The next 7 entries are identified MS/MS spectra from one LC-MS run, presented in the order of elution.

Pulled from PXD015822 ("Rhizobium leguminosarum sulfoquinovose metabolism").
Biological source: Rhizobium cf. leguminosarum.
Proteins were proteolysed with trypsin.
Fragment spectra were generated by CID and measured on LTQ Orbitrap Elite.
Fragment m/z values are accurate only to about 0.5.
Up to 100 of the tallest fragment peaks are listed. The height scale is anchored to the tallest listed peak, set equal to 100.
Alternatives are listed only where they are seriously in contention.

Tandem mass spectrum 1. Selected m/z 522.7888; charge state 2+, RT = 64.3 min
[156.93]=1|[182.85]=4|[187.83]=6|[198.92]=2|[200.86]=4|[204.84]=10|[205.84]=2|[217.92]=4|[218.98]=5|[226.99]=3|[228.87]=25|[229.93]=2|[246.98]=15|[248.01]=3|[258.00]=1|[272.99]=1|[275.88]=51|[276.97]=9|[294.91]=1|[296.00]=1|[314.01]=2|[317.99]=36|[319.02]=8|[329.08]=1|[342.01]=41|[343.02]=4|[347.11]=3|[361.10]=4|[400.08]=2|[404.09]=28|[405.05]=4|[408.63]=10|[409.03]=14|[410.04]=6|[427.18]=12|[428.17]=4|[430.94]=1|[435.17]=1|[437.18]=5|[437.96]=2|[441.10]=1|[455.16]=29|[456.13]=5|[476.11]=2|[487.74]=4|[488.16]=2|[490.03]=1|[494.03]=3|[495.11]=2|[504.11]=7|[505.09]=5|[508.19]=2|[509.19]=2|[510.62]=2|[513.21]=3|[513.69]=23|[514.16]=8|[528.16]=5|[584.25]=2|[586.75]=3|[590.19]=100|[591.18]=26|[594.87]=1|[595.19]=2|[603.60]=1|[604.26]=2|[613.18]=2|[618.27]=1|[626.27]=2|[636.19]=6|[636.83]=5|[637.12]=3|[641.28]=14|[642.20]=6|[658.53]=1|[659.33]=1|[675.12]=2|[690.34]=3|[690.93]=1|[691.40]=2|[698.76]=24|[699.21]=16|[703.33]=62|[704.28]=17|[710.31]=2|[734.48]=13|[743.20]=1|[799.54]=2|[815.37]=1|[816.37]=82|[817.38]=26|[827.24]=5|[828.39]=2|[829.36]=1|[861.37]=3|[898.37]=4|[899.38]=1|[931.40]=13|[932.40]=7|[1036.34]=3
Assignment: IDIIWGEAK 0.99
Monoisotopic mass: 1043.5651 Da
Explained intensity: 57%
Matched peaks: 217.92 y2, 342.01 b3, 347.11 y3, 404.09 y4, 405.05 y4 isotope, 408.63 y7²⁺, 427.18 a4, 437.18 b4-H2O, 455.16 b4, 456.13 b4 isotope, 513.69 prec-H2O²⁺, 590.19 y5, 591.18 y5 isotope, 641.28 b5, 642.20 b5 isotope, 703.33 y6, 704.28 y6 isotope, 816.37 y7, 817.38 y7 isotope, 898.37 b8, 899.38 b8 isotope, 931.40 y8, 932.40 y8 isotope

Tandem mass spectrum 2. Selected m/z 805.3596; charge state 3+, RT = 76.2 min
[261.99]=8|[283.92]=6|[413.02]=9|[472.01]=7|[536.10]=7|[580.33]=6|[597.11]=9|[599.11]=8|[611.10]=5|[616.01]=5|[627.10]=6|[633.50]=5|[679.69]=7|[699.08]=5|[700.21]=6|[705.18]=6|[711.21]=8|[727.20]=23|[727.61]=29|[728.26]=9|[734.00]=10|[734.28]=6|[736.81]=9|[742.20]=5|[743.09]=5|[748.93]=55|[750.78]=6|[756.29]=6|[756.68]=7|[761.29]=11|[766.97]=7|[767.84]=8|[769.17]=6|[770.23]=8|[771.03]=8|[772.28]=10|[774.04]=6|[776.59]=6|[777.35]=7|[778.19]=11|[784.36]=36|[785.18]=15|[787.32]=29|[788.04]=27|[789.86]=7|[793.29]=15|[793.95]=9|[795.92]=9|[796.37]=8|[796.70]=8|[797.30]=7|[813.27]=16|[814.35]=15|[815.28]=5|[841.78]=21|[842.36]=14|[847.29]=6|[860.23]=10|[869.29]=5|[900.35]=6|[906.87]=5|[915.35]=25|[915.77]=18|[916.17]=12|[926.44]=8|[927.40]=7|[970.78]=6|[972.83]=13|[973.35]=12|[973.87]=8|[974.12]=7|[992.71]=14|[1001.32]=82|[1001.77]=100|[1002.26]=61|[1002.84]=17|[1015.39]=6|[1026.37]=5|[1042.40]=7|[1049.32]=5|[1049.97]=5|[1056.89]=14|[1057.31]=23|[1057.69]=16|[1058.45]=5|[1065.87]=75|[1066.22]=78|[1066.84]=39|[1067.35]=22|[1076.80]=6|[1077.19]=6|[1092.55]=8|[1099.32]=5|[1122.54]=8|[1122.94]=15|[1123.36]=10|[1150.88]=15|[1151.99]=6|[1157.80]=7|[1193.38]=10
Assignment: LGIEGDFDNPYTTMNFHAESR 0.99
Monoisotopic mass: 2413.0645 Da
Explained intensity: 31%
Matched peaks: 711.21 y18³⁺, 727.61 y12²⁺, 748.93 y19³⁺, 778.19 b14²⁺, 784.36 y13²⁺, 841.78 y14²⁺, 847.29 b8, 860.23 y7, 915.35 y15²⁺, 972.83 y16²⁺, 1001.77 y17²⁺, 1066.22 y18²⁺, 1077.19 b19²⁺, 1092.55 y9, 1122.94 y19²⁺, 1150.88 y20²⁺, 1193.38 y10

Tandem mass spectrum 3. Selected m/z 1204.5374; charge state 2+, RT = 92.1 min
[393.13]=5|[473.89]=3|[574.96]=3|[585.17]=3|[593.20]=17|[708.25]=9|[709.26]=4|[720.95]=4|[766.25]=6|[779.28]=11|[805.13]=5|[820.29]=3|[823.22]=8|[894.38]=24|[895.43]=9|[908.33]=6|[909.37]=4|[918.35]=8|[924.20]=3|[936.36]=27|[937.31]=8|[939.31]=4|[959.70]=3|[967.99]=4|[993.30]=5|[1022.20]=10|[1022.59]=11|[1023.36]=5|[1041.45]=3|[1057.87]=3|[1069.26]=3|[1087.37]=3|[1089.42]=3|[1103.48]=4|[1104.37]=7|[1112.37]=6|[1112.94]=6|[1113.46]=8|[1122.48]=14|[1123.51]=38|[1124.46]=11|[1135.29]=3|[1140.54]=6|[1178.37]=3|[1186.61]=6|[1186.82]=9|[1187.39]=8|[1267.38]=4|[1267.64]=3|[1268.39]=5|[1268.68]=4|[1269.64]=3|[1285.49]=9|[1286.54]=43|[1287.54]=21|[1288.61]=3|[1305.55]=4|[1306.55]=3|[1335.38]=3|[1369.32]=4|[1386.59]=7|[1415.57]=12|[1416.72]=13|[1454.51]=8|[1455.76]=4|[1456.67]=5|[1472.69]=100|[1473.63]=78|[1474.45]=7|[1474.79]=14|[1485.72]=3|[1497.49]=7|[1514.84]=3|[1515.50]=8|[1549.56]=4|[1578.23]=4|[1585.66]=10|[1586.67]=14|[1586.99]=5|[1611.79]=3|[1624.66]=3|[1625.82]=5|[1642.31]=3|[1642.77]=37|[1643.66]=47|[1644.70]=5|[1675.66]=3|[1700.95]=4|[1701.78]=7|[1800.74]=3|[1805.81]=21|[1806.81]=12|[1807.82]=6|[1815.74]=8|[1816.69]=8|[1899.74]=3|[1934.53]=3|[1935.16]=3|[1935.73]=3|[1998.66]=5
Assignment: ALC[Carbamidomethyl]EEYGIGEYTQDADSLFAR 0.99
Monoisotopic mass: 2407.0638 Da
Explained intensity: 69%
Matched peaks: 393.13 y3, 585.17 b5-H2O, 593.20 y5, 708.25 y6 or y12²⁺, 766.25 b6, 779.28 y7, 823.22 b7, 894.38 y8, 895.43 y8 isotope, 908.33 a8, 918.35 b8-H2O, 936.36 b8, 937.31 b8 isotope, 967.99 y17²⁺, 993.30 b9, 1022.59 y9, 1104.37 b10-H2O, 1122.48 b10, 1123.51 y10, 1124.46 y10 isotope, 1267.38 b11-H2O, 1285.49 b11, 1286.54 y11, 1287.54 y11 isotope, 1386.59 b12, 1415.57 y12, 1454.51 y13-H2O, 1472.69 y13, 1473.63 y13 isotope, 1497.49 b13-NH3, 1585.66 y14, 1624.66 y15-H2O, 1642.77 y15, 1643.66 y15 isotope, 1805.81 y16, 1806.81 y16 isotope, 1815.74 b16, 1816.69 b16 isotope

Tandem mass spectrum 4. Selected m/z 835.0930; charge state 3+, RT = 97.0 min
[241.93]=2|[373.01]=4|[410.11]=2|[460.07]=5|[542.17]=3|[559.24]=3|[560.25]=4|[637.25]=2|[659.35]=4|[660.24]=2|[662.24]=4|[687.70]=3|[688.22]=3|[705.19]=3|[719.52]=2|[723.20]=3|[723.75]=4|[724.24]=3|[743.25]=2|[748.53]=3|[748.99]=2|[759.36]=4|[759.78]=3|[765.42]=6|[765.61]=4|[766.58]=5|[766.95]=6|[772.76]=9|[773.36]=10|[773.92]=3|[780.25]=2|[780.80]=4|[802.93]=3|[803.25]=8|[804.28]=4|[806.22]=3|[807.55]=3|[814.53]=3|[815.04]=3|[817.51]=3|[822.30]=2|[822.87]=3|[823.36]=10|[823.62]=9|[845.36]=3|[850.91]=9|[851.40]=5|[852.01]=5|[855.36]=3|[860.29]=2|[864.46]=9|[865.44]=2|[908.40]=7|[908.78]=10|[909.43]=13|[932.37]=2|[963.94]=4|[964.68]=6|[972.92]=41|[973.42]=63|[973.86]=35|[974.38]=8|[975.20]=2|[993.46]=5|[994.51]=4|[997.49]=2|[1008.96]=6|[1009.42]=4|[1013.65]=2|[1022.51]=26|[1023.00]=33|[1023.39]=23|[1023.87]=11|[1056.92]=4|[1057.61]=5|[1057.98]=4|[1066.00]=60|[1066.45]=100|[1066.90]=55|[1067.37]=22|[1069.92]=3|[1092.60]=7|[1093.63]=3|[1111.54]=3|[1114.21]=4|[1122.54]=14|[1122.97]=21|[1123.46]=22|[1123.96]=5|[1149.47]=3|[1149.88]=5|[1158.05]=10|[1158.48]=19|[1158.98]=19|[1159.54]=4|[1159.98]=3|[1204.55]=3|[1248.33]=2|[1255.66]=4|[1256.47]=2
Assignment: STALSVEDGVVATYIHNAVSDGLGK 0.99
Monoisotopic mass: 2502.2602 Da
Explained intensity: 31%
Matched peaks: 773.36 y15²⁺, 803.25 b8, 804.28 b8 isotope, 850.91 y17²⁺, 908.78 y18²⁺, 973.42 y19²⁺, 997.49 y10, 1023.00 y20²⁺, 1066.45 y21²⁺, 1092.60 y11-H2O, 1122.97 y22²⁺, 1158.48 y23²⁺

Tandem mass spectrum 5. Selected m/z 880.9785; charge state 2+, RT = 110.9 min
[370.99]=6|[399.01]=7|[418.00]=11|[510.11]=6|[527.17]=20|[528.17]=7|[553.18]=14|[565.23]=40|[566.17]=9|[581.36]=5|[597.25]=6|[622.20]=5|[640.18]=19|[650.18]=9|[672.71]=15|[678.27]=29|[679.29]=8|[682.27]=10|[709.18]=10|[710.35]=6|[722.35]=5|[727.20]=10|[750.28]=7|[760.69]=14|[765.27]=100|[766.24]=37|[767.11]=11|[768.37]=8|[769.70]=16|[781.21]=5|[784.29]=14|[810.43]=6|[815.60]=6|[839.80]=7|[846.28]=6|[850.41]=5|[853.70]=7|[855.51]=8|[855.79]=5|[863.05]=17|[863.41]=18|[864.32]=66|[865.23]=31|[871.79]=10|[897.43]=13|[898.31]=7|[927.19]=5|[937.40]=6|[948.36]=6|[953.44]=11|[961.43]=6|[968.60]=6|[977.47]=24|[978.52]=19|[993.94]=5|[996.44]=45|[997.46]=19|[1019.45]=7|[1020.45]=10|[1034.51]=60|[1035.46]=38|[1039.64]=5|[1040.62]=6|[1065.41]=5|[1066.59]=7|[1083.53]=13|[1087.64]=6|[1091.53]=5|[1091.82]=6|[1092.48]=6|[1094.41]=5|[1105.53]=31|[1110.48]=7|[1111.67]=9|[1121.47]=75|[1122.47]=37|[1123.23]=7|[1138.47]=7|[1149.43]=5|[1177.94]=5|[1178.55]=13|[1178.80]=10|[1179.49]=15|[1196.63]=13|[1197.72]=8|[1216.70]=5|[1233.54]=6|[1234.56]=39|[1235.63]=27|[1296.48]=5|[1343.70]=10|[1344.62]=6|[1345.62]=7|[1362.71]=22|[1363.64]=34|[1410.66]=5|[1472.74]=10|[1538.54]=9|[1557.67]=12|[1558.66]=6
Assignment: IDAVQLSGIVSLFQDR 0.99
Monoisotopic mass: 1759.9468 Da
Explained intensity: 64%
From protein: Adenylate/guanylate cyclase domain-containing protein (HLI17_13410, A0A7Y2R4M5)
Matched peaks: 399.01 b4, 418.00 y3, 510.11 b5-NH3, 527.17 b5, 528.17 b5 isotope, 565.23 y4, 566.17 y4 isotope, 622.20 b6-H2O, 640.18 b6, 678.27 y5, 679.29 y5 isotope, 682.27 y12²⁺, 727.20 b7, 765.27 y6, 766.24 y6 isotope, 784.29 b8, 846.28 y7-H2O, 864.32 y7, 865.23 y7 isotope, 871.79 prec-H2O²⁺, 897.43 b9, 898.31 b9 isotope, 977.47 y8, 996.44 b10, 997.46 b10 isotope, 1034.51 y9, 1035.46 y9 isotope, 1065.41 b11-H2O, 1083.53 b11, 1121.47 y10, 1122.47 y10 isotope, 1178.55 b12-H2O, 1179.49 b12-NH3, 1196.63 b12, 1197.72 b12 isotope, 1234.56 y11, 1235.63 y11 isotope, 1343.70 b13, 1345.62 y12-NH3, 1362.71 y12

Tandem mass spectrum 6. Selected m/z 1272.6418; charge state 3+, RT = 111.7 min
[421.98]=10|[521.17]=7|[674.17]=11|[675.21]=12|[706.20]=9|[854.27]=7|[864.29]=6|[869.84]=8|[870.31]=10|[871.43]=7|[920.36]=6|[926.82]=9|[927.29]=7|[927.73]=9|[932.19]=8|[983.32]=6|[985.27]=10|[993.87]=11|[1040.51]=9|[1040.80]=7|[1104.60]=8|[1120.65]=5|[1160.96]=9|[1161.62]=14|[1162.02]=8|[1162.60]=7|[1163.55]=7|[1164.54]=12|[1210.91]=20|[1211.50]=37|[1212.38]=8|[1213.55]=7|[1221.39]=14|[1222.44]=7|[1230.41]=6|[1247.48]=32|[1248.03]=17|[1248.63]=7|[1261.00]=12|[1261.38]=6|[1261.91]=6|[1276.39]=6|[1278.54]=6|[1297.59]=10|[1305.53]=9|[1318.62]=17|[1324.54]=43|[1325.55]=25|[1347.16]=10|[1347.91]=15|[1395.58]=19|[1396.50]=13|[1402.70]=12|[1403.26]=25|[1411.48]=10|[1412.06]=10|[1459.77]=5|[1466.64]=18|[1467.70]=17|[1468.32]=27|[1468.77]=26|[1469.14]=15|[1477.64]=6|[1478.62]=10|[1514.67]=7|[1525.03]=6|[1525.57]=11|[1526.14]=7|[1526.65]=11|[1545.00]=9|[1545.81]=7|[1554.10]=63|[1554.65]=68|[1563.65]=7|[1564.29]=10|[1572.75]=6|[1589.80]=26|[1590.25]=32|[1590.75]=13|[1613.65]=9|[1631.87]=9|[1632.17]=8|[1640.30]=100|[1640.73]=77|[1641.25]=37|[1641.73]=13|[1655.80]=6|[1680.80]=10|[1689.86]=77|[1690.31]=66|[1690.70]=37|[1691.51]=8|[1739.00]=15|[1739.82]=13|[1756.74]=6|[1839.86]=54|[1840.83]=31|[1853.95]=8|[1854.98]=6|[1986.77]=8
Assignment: QGPGVVTAGDIQTVGDIEILNPEHVIC[Carbamidomethyl]TLDEGAEIR 0.99
Monoisotopic mass: 3814.9047 Da
Explained intensity: 20%
From protein: DNA-directed RNA polymerase subunit alpha (rpoA, B5ZZ57)
Matched peaks: 674.17 y6, 864.29 b10-H2O, 869.84 b18²⁺ or y15²⁺, 1040.51 y18²⁺, 1104.60 y19²⁺, 1160.96 y20²⁺, 1221.39 b24²⁺, 1247.48 y22²⁺, 1347.16 y24²⁺, 1411.48 y25²⁺, 1477.64 b16-H2O, 1478.62 b16-NH3, 1525.57 y27²⁺, 1545.00 y28-H2O²⁺, 1554.10 y28²⁺, 1640.30 y30²⁺, 1655.80 b32-H2O²⁺, 1739.00 y32²⁺ or y15

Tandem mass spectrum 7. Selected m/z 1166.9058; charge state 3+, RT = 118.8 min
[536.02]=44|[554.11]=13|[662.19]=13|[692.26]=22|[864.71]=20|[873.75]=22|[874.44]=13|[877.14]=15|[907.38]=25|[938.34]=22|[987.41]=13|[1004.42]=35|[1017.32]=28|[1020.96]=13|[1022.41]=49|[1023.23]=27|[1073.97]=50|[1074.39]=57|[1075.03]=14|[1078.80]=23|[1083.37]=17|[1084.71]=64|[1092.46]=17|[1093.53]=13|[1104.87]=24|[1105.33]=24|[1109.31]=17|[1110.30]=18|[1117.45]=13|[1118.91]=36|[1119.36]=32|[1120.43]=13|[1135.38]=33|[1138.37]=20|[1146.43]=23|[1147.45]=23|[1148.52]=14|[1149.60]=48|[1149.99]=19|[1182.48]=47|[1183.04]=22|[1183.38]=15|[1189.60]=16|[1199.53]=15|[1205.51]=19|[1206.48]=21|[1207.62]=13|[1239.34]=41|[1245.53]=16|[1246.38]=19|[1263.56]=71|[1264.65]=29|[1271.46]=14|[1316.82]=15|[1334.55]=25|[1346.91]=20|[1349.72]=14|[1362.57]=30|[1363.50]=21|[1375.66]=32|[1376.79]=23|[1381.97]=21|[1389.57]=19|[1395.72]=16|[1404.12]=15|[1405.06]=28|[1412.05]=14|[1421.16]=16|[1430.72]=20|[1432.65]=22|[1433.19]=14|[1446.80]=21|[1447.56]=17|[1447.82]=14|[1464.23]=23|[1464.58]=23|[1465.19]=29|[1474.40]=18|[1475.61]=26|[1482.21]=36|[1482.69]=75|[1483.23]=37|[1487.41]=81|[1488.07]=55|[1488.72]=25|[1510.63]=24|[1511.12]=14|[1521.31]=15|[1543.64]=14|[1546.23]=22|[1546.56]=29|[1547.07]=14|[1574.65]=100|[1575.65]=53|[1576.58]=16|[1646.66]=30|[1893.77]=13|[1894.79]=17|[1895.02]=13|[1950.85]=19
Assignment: NDPNLSDTNDIYLVATFGTLAGALDTNGVGAGGFK 0.99
Monoisotopic mass: 3497.6951 Da
Explained intensity: 38%
From protein: Uncharacterized protein (ELH90_35440, A0A7M3DJZ0)
Matched peaks: 536.02 y6, 554.11 b5, 692.26 y8, 877.14 y19²⁺, 907.38 y10, 938.34 b17-H2O²⁺, 1022.41 y11, 1023.23 y11 isotope, 1073.97 b20-H2O²⁺, 1117.45 y12-H2O, 1118.91 b21²⁺, 1135.38 y12, 1182.48 b23²⁺, 1199.53 b11, 1206.48 y13, 1207.62 y13 isotope, 1239.34 b24²⁺, 1245.53 y14-H2O, 1263.56 y14, 1334.55 y15, 1362.57 b12, 1363.50 b12 isotope, 1404.12 b27²⁺, 1432.65 b28²⁺, 1475.61 b13, 1482.69 b29²⁺, 1510.63 b30²⁺, 1546.23 b31²⁺, 1574.65 b14 or b32²⁺, 1893.77 b17, 1894.79 b17 isotope, 1950.85 b18